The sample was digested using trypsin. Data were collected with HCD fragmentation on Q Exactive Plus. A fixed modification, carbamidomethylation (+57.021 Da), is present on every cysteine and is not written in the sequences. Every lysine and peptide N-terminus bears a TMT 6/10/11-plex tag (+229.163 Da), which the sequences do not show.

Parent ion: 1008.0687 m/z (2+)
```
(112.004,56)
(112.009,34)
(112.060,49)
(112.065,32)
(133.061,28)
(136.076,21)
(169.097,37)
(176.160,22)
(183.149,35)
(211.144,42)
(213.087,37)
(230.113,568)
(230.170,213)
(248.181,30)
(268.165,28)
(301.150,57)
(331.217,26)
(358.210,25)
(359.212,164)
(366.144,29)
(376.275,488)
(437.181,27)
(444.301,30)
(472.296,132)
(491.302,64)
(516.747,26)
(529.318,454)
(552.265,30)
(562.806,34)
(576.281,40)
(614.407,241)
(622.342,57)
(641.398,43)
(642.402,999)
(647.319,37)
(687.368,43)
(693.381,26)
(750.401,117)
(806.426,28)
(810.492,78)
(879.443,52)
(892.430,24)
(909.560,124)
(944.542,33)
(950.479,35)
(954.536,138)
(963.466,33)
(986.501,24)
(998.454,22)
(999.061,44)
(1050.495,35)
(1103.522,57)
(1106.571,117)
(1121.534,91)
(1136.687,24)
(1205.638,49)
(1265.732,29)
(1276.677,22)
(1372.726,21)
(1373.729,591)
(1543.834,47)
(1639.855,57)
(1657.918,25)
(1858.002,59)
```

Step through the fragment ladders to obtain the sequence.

With a charge of 2+, the precursor at m/z 1008.0687 amounts to 2014.123 Da as a neutral molecule.

Here is the y series, read from the C-terminus and starting from water plus a proton (19.018):
y1 376.275: +357.257 = K(+229.16)
y2 491.302: +115.027 = D
y3 622.342: +131.040 = M
y4 693.381: +71.039 = A
y5 750.401: +57.020 = G
y6 879.443: +129.042 = E
y7 950.479: +71.036 = A
y ion 1106.571: +156.092 = a gap, perhaps R, or G + V
y ion 1205.638: +99.067 = V
y ion 1276.677: +71.039 = A
y ion 1373.729: +97.052 = P
y ion 1543.834: +170.105 = a gap, perhaps A + V, or G + L/I
Subtracting the last y ion from MH+: 471.30 = a gap, perhaps E + L/I, after taking off the terminal +229.16

b ladder as read from the N-terminus, with a proton (1.007) as the base:
b1 359.212: +358.205 = E with the terminal +229.16
b2 472.296: +113.084 = L/I
b3 529.318: +57.022 = G
b4 642.402: +113.084 = L/I
b6 810.492: +168.090 = a gap, perhaps A + P
b7 909.560: +99.068 = V
b ion 1136.687: +227.127 = a gap, perhaps A + R, or L/I + N, or Q + V
b ion 1265.732: +129.045 = E
b ion 1639.855: +374.123 = a gap (residues unknown)
From: last b ion; to: whole peptide (MH+ - H2O); difference: 357.26 = K(+229.16)

These singly charged ions give only part of the sequence: ELGLPAV<gap 156.092>AEGAMDK. Read L as L or I.

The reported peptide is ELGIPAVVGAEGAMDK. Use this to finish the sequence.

VG weighs 156.090, for the gap of 156.092.
The whole peptide comes to 2014.117 Da, against 2014.123 measured.

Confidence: secure, 99%
What each peak is:
  169.097 int. PA
  183.149 int. IP-28
  211.144 int. IP
  230.170 cleaved tag
  268.165 int. GIP
  331.217 a1
  359.212 b1
  376.275 y1
  444.301 a2
  472.296 b2
  491.302 y2
  529.318 b3
  614.407 a4
  622.342 y3
  642.402 b4
  687.368 y12^2+
  693.381 y4
  750.401 y5
  810.492 b6
  879.443 y6
  909.560 b7
  950.479 y7
  999.061 parent-18^2+
  1106.571 y9
  1136.687 b10
  1205.638 y10
  1265.732 b11
  1276.677 y11
  1373.729 y12
  1543.834 y14
  1639.855 b15